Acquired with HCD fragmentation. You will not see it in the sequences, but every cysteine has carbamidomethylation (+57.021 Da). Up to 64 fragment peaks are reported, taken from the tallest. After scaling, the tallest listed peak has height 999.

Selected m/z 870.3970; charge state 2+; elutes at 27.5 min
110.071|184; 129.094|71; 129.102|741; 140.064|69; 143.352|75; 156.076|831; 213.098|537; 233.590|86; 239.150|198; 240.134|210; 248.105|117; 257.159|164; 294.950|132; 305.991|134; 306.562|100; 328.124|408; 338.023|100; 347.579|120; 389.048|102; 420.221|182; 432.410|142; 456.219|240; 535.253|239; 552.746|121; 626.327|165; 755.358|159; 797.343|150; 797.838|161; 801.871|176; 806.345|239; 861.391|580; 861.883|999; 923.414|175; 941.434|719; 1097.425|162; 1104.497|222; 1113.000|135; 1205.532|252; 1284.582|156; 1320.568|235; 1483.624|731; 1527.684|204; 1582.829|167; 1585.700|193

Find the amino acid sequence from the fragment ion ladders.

Precursor neutral mass is 1738.779 Da (m/z 870.3970, charge state 2+).

In the y series, reading runs from the C-terminus and begins at water plus a proton (19.018):
y1 156.076: +137.058 = H
y2 213.098: +57.022 = G
y3 328.124: +115.026 = D
y4 456.219: +128.095 = K
y6 626.327: +170.108 = maybe A + V, or G + L/I; order not shown
y7 755.358: +129.031 = E
y? 941.434: +186.076 = maybe W, or A + D, or E + G; order not shown
y? 1104.497: +163.063 = Y
y? 1205.532: +101.035 = T
y? 1320.568: +115.036 = D
y? 1483.624: +163.056 = Y
Remaining mass between the last y ion and MH+: 256.16 = maybe K + Q; order not shown

b ions, from the N-terminus, starting at a proton (1.007):
b2 257.159: +256.152 = maybe K + Q; order not shown
b3 420.221: +163.062 = Y
b4 535.253: +115.032 = D
b? 1284.582: +749.329 = residues not identified by this step

Sequence with mass gaps: [gap 256.152]YDTY[gap 186.076]E[gap 170.108]KDGH.

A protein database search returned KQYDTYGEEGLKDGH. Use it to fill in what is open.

256.152: KQ, 256.154 by calculation
186.076: GE, 186.064 by calculation
170.108: GL, 170.106 by calculation
Total: 1738.780 Da calculated, 1738.779 Da from the precursor.

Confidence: 0.99
Ions assigned:
  110.071 immonium H
  156.076 y1
  213.098 y2
  239.150 b2-H2O
  240.134 b2-NH3
  257.159 b2
  328.124 y3
  420.221 b3
  456.219 y4
  535.253 b4
  552.746 y10^2
  626.327 y6
  755.358 y7
  797.343 y14-H2O^2
  797.838 y14-NH3^2
  806.345 y14^2
  861.391 precursor-H2O^2
  861.883 precursor-NH3^2
  923.414 y9-H2O
  941.434 y9
  1097.425 b9-NH3
  1104.497 y10
  1205.532 y11
  1284.582 b11
  1320.568 y12
  1483.624 y13
  1527.684 b13